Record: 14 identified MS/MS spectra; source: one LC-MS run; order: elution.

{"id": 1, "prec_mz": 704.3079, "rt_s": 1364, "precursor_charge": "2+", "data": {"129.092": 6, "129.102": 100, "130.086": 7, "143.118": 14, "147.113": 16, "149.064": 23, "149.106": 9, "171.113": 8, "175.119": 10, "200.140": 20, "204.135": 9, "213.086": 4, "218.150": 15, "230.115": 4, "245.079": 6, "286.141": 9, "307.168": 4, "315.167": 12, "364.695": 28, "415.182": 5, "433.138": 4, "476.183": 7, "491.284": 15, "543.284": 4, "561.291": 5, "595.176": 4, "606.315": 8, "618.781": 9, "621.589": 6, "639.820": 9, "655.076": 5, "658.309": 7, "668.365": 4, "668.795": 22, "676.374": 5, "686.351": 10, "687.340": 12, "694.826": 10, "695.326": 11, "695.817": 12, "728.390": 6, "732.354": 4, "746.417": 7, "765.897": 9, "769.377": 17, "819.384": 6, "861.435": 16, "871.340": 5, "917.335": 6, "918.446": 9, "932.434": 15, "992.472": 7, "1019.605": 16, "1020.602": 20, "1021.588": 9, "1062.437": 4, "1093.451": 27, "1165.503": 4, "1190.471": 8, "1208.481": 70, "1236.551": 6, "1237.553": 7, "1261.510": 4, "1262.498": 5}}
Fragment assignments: 129.102 y1-H2O, 130.086 y1-NH3, 147.113 y1, 200.140 b2, 218.150 y2, 315.167 b3, 476.183 b4, 491.284 y5, 606.315 y6, 668.795 y11 2+, 769.377 y7, 917.335 b7, 932.434 y8, 1093.451 y9, 1190.471 b10, 1208.481 y10, 1261.510 b11, 1262.498 b11 isotope
Putative peptide: AKDC[+58.0055]YYDSSVAK
Confidence: very likely
Competing matches: n/a

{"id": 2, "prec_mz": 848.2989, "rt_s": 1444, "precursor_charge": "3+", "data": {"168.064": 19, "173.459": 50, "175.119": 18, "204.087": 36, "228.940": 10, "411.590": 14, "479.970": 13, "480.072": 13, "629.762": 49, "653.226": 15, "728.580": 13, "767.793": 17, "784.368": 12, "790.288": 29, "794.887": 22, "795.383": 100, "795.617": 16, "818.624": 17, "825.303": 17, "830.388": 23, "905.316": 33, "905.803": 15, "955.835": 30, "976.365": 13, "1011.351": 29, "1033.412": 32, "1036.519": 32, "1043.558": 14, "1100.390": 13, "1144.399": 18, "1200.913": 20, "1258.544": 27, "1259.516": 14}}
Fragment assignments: 175.119 y1, 629.762 y11 2+, 653.226 y5, 790.288 y6, 905.316 y15 2+, 905.803 y15 2+ isotope, 955.835 y16 2+, 976.365 y8, 1011.351 y17-NH3 2+, 1033.412 y9, 1100.390 y18 2+, 1200.913 y21 2+, 1258.544 y11
Putative peptide: AAGGSC[+58.0055]QTC[+58.0055]DC[+58.0055]NPQGSVHSDC[+58.0055]DR
Confidence: very likely
Competing matches: n/a

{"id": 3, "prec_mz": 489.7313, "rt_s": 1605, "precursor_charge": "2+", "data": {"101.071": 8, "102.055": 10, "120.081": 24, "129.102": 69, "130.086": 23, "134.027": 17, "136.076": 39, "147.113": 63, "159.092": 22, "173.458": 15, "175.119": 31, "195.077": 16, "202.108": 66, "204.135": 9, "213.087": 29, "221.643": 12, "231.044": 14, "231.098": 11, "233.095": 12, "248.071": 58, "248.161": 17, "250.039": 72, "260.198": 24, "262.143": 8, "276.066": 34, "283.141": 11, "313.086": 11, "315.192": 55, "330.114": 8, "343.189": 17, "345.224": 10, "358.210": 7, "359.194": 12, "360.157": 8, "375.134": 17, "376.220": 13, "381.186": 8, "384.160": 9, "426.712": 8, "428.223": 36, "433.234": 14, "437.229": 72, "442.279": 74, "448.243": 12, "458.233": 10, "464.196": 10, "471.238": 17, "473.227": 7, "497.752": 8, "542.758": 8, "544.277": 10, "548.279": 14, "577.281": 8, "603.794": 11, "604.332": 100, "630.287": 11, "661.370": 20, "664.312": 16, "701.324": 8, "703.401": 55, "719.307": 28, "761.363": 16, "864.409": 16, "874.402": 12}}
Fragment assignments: 101.071 Imm-Q, 129.102 y1-H2O, 130.086 y1-NH3, 147.113 y1, 248.071 a2, 248.161 y2, 276.066 b2, 358.210 y3-H2O, 359.194 y3-NH3, 375.134 b3, 376.220 y3, 458.233 internal-LDQT, 604.332 y5, 703.401 y6, 864.409 y7
Putative peptide: NC[+58.0055]VLDQTK
Confidence: very likely
Competing matches: n/a

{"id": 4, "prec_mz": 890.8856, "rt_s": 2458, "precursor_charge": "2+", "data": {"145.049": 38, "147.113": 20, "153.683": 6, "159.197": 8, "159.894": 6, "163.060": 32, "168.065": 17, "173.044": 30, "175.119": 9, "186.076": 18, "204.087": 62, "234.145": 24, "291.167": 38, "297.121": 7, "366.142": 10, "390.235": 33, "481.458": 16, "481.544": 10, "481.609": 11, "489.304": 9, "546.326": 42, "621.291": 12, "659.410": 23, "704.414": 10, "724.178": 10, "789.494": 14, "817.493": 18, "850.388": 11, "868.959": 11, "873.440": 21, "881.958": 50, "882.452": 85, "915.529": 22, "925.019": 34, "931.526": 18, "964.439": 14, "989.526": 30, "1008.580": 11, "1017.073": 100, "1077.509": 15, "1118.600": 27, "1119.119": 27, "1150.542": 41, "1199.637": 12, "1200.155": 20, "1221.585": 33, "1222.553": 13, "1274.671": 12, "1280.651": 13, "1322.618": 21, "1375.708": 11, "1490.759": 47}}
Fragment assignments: 147.113 y1, 234.145 y2, 390.235 y4, 489.304 y5, 546.326 y6, 659.410 y7, 989.526 y10, 1150.542 y11, 1221.585 y12, 1322.618 y13
Putative peptide: GDNGDTAC[+58.0055]SNEIGVGVSK
Confidence: very likely
Competing matches: n/a
Probably mixed in: RVYATILNAGTNTDGSK [z=2] - 291.167 y3, 621.291 y6, 704.414 b6, 817.493 b7, 850.388 y9, 931.526 b8, 964.439 y10, 1077.509 y11, 1274.671 b12, 1490.759 b14

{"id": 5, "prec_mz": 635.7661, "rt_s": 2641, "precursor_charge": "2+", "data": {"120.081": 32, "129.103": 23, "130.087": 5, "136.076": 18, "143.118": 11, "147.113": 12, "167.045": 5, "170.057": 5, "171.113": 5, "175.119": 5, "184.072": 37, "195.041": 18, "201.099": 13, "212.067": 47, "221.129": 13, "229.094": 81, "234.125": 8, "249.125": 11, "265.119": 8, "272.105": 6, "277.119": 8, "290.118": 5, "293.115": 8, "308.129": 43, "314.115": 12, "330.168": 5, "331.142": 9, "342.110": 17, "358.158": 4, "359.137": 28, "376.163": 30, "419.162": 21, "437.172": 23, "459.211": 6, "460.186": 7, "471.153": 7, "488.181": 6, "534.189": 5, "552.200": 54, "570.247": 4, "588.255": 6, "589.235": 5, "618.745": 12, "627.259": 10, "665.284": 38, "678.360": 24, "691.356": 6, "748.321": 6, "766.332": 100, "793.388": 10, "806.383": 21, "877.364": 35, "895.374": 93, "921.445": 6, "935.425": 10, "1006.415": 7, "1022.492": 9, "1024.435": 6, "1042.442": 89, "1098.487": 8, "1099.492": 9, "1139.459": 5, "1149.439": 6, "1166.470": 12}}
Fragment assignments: 120.081 Imm-F, 129.103 y1-H2O, 130.087 y1-NH3, 147.113 y1, 201.099 a2, 212.067 b2-NH3, 229.094 b2, 249.125 internal-FE-CO, 277.119 internal-FE, 290.118 y2-H2O, 308.129 y2, 330.168 internal-TLD, 358.158 internal-LDE, 359.137 b3-NH3, 376.163 b3, 419.162 y3-H2O, 437.172 y3, 459.211 internal-ETLD, 488.181 b4-NH3, 534.189 y4-H2O, 552.200 y4, 627.259 prec-NH3 2+, 665.284 y5, 748.321 y6-H2O, 766.332 y6, 877.364 y7-H2O, 895.374 y7, 1024.435 y8-H2O, 1042.442 y8, 1139.459 y9-NH3
Putative peptide: NNFETLDEC[+58.0055]K
Confidence: very likely
Competing matches: n/a

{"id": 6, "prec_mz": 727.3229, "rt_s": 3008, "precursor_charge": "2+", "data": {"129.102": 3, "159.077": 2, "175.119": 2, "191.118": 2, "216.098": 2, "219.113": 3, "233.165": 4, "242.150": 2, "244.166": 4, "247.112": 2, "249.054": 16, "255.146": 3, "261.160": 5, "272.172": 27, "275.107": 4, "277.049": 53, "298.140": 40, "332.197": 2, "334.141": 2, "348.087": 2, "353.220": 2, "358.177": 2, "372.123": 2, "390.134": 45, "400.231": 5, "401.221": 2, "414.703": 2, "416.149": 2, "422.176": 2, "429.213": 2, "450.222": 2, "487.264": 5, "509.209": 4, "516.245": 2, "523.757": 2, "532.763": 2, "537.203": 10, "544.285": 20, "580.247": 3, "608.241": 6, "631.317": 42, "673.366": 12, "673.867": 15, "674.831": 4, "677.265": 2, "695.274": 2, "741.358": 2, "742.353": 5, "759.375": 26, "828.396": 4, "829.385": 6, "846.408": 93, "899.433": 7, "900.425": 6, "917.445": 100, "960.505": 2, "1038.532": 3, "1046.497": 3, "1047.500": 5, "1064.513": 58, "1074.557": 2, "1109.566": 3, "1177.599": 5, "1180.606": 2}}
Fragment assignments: 159.077 internal-AS, 175.119 y1, 191.118 internal-FA-CO, 216.098 internal-SQ, 219.113 internal-FA, 233.165 internal-LF-CO, 247.112 internal-C[+58.0055]L-CO, 249.054 a2, 255.146 y2-NH3, 261.160 internal-LF, 272.172 y2, 275.107 internal-C[+58.0055]L, 277.049 b2, 332.197 internal-LFA, 372.123 b3-H2O, 390.134 b3, 400.231 y3, 414.703 y8-H2O 2+, 422.176 internal-C[+58.0055]LF, 450.222 y9-H2O 2+, 487.264 y4, 509.209 a4, 523.757 y10-H2O 2+, 532.763 y10 2+, 537.203 b4, 544.285 y5, 580.247 a5, 608.241 b5, 631.317 y6, 677.265 b6-H2O, 695.274 b6, 741.358 y7-H2O, 742.353 y7-NH3, 759.375 y7, 828.396 y8-H2O, 829.385 y8-NH3, 846.408 y8, 899.433 y9-H2O, 900.425 y9-NH3, 917.445 y9, 1046.497 y10-H2O, 1064.513 y10, 1177.599 y11
Putative peptide: DC[+58.0055]LFASQSGSQPR
Confidence: very likely
Competing matches: n/a

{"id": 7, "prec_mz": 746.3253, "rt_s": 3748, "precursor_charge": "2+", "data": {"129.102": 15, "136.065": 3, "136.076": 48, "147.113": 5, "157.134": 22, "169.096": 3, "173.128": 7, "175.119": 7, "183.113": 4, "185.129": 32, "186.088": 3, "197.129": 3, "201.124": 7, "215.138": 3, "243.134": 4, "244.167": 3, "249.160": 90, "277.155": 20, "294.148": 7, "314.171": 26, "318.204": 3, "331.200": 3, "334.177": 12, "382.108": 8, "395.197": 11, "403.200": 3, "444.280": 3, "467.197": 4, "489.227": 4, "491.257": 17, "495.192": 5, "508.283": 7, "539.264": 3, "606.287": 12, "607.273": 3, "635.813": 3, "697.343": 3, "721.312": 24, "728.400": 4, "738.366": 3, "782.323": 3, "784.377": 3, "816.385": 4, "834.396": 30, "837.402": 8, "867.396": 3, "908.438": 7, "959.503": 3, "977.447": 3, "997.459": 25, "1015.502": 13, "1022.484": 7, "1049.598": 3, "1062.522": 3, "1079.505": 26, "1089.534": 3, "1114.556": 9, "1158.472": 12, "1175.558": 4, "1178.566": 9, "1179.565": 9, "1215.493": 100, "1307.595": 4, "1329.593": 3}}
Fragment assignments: 136.076 Imm-Y, 175.119 y1, 249.160 a2, 277.155 b2, 334.177 b3, 382.108 internal-GC[+58.0055]Y, 467.197 a4, 491.257 y4, 495.192 b4, 606.287 y5, 721.312 y6, 816.385 y7-H2O, 834.396 y7, 997.459 y8, 1158.472 y9, 1215.493 y10
Putative peptide: YIGC[+58.0055]YLDDTQSR
Confidence: very likely
Competing matches: n/a

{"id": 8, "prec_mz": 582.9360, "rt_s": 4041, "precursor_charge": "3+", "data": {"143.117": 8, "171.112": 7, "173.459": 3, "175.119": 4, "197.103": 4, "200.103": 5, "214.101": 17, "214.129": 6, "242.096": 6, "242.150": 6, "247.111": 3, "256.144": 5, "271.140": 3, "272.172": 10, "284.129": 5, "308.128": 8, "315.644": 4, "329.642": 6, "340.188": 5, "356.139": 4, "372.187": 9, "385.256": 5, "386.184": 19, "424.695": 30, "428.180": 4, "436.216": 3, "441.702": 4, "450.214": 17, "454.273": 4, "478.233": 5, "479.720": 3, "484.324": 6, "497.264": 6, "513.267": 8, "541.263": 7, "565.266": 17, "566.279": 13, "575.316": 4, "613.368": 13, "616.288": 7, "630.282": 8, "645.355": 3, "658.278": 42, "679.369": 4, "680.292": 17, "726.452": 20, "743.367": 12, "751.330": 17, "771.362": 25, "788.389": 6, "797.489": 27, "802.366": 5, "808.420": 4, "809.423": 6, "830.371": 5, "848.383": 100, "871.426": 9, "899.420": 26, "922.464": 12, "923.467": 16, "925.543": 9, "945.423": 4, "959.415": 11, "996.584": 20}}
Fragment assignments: 197.103 b2-NH3, 214.129 b2, 284.129 internal-PAD, 308.128 y2, 329.642 b5 2+, 386.184 b6 2+, 424.695 y8 2+, 428.180 internal-PADSG, 441.702 b7-NH3 2+, 450.214 b7 2+, 478.233 y4, 479.720 y9-H2O 2+, 497.264 b4, 541.263 internal-PADSGL, 565.266 y5, 566.279 y5 isotope, 630.282 a5, 658.278 b5, 680.292 y6, 743.367 a6, 751.330 y7, 771.362 b6, 830.371 y8-H2O, 848.383 y8, 871.426 a7, 899.420 b7, 959.415 y9-NH3
Putative peptide: GRPWC[+58.0055]LQPADSGLC[+58.0055]K
Confidence: very likely
Competing matches: n/a
Probably mixed in: AVAQALEVIPR [z=2] - 171.112 b2, 175.119 y1, 242.150 b3, 272.172 y2, 385.256 y3, 484.324 y4, 613.368 y5, 726.452 y6, 797.489 y7, 925.543 y8, 996.584 y9

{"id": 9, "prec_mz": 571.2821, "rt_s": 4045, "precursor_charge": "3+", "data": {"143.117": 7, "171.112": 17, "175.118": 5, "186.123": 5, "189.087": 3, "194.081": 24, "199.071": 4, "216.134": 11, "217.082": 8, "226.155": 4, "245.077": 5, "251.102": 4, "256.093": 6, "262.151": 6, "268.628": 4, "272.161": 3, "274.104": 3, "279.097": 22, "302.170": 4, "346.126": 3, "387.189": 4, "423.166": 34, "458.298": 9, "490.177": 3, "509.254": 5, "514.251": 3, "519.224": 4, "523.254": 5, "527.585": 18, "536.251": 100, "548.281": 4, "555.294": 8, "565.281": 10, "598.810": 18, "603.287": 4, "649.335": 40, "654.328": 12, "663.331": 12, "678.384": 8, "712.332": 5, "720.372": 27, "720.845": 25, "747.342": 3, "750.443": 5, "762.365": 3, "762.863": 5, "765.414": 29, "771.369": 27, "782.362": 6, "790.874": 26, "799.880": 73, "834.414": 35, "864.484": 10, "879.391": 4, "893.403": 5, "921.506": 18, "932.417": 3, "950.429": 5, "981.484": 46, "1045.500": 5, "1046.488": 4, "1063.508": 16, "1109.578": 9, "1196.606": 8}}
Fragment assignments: 143.117 a2, 171.112 b2, 175.118 y1, 189.087 internal-TD-CO, 199.071 internal-TD-H2O, 216.134 internal-SK, 217.082 internal-TD, 245.077 internal-DE, 256.093 internal-GTD-H2O, 262.151 y2, 268.628 y4 2+, 272.161 b3, 274.104 internal-GTD, 346.126 internal-TDE, 387.189 b4, 423.166 y3, 519.224 y4-NH3, 523.254 b10-H2O 2+, 536.251 y4, 555.294 y9 2+, 565.281 prec-H2O 3+, 598.810 y10 2+, 649.335 y5, 654.328 y11-H2O 2+, 663.331 y11 2+, 712.332 y12-NH3 2+, 720.372 y6, 720.845 y12 2+, 762.365 y13-H2O 2+, 762.863 y13-H2O 2+ isotope, 771.369 y13 2+, 790.874 y14-H2O 2+, 799.880 y14 2+, 834.414 y7, 981.484 y8, 1045.500 b10-H2O, 1046.488 b10-NH3, 1063.508 b10, 1109.578 y9, 1196.606 y10
Putative peptide: LGTDESKFNAILC[+58.0055]SR
Confidence: very likely
Competing matches: n/a

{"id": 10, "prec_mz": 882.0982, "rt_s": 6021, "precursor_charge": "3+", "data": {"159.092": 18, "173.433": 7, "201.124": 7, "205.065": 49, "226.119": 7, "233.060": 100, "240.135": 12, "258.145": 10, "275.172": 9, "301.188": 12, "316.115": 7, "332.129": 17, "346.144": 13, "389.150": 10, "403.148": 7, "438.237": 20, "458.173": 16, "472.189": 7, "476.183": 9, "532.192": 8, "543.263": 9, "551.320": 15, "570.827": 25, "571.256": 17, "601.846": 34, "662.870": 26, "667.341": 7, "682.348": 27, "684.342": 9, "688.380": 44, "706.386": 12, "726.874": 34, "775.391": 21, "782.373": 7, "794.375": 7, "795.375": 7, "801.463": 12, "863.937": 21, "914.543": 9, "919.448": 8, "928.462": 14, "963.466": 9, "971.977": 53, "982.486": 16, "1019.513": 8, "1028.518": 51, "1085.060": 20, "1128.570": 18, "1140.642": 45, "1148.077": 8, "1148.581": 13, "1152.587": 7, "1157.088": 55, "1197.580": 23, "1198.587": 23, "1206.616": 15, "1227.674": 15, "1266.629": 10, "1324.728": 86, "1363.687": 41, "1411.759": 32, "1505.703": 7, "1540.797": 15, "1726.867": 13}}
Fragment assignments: 201.124 internal-SI, 205.065 a2, 233.060 b2, 258.145 y2-NH3, 275.172 y2, 316.115 internal-EGE, 332.129 b3, 389.150 b4, 403.148 internal-SEGE, 438.237 y3, 458.173 b5-H2O, 476.183 b5, 551.320 y4, 570.827 y9 2+, 571.256 b6-H2O, 662.870 y11 2+, 684.342 b7-H2O, 688.380 y5, 706.386 y12 2+, 801.463 y6, 863.937 y15 2+, 914.543 y7, 919.448 y16-H2O 2+, 928.462 y16 2+, 963.466 y17-NH3 2+, 971.977 y17 2+, 1019.513 y18-H2O 2+, 1028.518 y18 2+, 1085.060 y19 2+, 1128.570 y20 2+, 1140.642 y9, 1148.077 y21-H2O 2+, 1148.581 y21-NH3 2+, 1157.088 y21 2+, 1206.616 y22 2+, 1227.674 y10, 1324.728 y11, 1411.759 y12, 1540.797 y13, 1726.867 y15
Putative peptide: C[+58.0055]AVGSILSEGEESPSPELIHLYQK
Confidence: very likely
Competing matches: n/a

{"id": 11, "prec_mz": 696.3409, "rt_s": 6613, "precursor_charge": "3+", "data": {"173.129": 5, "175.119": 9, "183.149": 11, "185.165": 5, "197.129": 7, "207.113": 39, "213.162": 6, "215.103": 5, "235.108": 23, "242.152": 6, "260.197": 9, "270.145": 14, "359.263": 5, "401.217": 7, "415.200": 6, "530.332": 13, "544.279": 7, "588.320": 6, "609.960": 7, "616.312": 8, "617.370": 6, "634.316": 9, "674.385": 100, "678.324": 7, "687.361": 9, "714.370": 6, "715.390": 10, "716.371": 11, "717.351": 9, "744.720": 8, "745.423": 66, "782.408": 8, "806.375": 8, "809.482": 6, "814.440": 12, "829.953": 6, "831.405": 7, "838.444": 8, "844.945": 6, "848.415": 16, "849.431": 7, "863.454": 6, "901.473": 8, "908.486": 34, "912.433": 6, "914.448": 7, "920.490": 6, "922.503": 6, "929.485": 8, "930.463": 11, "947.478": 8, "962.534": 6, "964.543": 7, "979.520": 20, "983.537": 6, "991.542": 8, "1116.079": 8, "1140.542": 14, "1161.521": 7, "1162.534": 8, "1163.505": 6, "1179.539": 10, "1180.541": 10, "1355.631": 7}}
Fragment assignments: 185.165 internal-LV-CO, 207.113 a2, 213.162 internal-LV, 215.103 internal-VD, 235.108 b2, 260.197 y2, 359.263 y3, 530.332 y5, 616.312 b6-H2O, 617.370 y6, 634.316 b6, 674.385 y7, 716.371 b7-NH3, 745.423 y8, 848.415 b8, 849.431 b8 isotope, 908.486 y9, 929.485 b9-H2O, 930.463 b9-NH3, 947.478 b9, 979.520 y10, 1140.542 y11, 1161.521 b11-H2O, 1162.534 b11-H2O isotope, 1179.539 b11, 1180.541 b11 isotope
Putative peptide: SFANTLVDVC[+58.0055]AYAGSGNVLK
Confidence: very likely
Competing matches: n/a

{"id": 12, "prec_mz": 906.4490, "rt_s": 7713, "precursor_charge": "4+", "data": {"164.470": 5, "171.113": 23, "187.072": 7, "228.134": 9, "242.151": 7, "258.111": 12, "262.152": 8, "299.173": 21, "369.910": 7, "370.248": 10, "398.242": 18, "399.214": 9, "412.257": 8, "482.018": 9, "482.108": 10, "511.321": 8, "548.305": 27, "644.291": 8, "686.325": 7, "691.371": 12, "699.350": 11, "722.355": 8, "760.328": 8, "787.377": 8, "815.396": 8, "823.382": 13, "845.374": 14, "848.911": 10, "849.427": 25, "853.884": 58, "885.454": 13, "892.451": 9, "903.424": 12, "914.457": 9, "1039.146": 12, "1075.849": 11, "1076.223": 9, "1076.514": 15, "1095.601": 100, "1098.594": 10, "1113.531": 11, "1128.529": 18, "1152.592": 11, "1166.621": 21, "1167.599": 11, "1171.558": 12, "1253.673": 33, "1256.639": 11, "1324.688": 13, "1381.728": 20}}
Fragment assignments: 171.113 b2, 187.072 internal-AD, 228.134 internal-AGV, 242.151 b3, 258.111 internal-AAD, 262.152 y2, 299.173 b4, 370.248 a5, 398.242 b5, 399.214 y3, 511.321 b6, 548.305 y9 2+, 691.371 y13 2+, 848.911 y16 2+, 885.454 y7, 914.457 b9, 1075.849 y30 3+, 1095.601 y9, 1166.621 y10, 1253.673 y11, 1324.688 y12, 1381.728 y13
Putative peptide: VAAGVLC[+58.0055]ELAQDKEAADAIDAEGASAPLMELLHSR
Confidence: very likely
Competing matches: n/a

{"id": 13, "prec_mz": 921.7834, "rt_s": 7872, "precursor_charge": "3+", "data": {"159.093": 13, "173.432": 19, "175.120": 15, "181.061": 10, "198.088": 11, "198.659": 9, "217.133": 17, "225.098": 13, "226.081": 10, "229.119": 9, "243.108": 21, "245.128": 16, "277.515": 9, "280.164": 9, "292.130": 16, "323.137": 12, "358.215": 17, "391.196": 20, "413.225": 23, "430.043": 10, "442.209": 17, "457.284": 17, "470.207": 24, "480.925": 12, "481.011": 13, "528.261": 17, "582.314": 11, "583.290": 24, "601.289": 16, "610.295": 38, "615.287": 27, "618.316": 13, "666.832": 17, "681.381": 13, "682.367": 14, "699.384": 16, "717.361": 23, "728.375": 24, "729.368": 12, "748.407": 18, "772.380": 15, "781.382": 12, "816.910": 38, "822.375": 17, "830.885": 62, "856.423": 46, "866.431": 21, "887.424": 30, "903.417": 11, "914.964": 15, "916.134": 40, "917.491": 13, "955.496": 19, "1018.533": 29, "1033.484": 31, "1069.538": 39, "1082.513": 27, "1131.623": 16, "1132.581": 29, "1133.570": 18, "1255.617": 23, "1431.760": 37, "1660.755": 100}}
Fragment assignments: 159.093 Imm-W, 175.120 y1, 217.133 internal-PF-CO, 225.098 b2-H2O, 226.081 b2-NH3, 243.108 b2, 245.128 internal-PF, 292.130 internal-YQ, 323.137 b3-NH3, 358.215 internal-PFL, 391.196 internal-VYQ, 413.225 y3, 457.284 internal-PFLV, 470.207 b4-NH3, 528.261 y4, 582.314 b5-H2O, 583.290 b5-NH3, 615.287 y5, 681.381 b6-H2O, 682.367 b6-NH3, 699.384 b6, 728.375 y6, 729.368 y6 isotope, 748.407 internal-PFLVYQ, 822.375 y13-NH3 2+, 830.885 y13 2+, 856.423 y7, 887.424 y14 2+, 955.496 y8, 1069.538 y9, 1082.513 y17 2+, 1255.617 y10, 1660.755 y13
Putative peptide: QNPFLVYQLPC[+58.0055]FWNVQLSDHTR
Confidence: very likely
Competing matches: n/a

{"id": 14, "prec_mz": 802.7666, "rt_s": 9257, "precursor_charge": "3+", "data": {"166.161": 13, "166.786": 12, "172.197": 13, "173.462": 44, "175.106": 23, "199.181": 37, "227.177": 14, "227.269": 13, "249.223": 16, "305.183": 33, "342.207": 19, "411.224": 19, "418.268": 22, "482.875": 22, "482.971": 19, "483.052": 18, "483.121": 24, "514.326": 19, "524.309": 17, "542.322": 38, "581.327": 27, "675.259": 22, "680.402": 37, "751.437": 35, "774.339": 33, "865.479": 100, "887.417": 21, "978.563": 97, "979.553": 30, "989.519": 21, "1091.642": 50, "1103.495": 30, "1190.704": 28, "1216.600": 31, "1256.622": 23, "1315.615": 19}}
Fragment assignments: 199.181 a2, 227.177 b2, 305.183 y3, 342.207 b3, 411.224 b4-H2O, 418.268 y4, 514.326 a5, 524.309 b5-H2O, 542.322 b5, 581.327 y5, 675.259 internal-PSDTC[+58.0055]L, 680.402 y6, 751.437 y7, 865.479 y8, 978.563 y9, 979.553 y9 isotope, 989.519 y18 2+, 1091.642 y10, 1103.495 b10, 1190.704 y11, 1216.600 b11
Putative peptide: LLDSLPSDTC[+58.0055]LVLLNAVYLSAK
Confidence: very likely
Competing matches: n/a

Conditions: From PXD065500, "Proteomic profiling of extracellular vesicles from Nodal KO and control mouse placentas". Source organism: Mus musculus. Extracellular vesicles were isolated from embryonic day 10.5 placentas of control mice and mice with a uterine-specific Nodal knockout. Proteomes of the vesicles were compared to see whether they reflect impaired placentation and midgestational pregnancy complications. Recorded for this sample: material: placental extracellular vesicles; time: embryonic day 10.5; extract: size exclusion chromatography EVs, gel band. Peptides were produced with trypsin as the protease. The instrument was Orbitrap Fusion.